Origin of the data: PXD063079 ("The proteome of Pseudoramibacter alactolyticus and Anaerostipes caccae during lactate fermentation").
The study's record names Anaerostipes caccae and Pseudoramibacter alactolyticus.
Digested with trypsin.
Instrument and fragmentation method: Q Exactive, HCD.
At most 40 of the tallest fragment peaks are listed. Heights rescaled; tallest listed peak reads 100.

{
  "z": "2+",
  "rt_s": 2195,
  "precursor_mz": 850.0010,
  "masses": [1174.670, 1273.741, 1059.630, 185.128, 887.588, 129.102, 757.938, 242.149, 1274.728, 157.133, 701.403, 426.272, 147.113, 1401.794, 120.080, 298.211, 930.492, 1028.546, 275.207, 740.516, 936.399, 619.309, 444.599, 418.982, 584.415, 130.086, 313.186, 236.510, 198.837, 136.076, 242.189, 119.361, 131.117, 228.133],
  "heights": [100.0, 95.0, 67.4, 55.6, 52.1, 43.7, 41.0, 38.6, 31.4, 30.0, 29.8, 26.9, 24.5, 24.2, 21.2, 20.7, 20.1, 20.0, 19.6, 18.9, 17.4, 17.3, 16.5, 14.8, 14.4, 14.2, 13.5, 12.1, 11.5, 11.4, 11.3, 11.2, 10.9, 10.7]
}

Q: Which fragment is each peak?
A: 147.11 y1, 275.21 y2, 584.42 y5, 740.52 y6, 887.59 y7, 1059.63 y9, 1174.67 y10, 1273.74 y11, 1401.79 y12, 701.40 y12^2+, 757.94 y13^2+, 185.13 b2, 298.21 b3, 426.27 b4, 129.10 y1-H2O, 130.09 y1-NH3, 157.13 a2, 228.13 internal-QV, 242.15 internal-LQ, 242.19 internal-LK, 120.08 imm(F)

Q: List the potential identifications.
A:
- ALLQVDGDFRPVLKK, probability 0.99

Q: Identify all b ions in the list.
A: b2, b3 and b4.

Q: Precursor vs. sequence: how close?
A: Against the calculated m/z of 849.9987, the error is +2.7 ppm.

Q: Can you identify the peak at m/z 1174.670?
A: You are looking at y10 at m/z 1174.670, which corresponds to the last 10 residues (DGDFRPVLKK), charge 1+.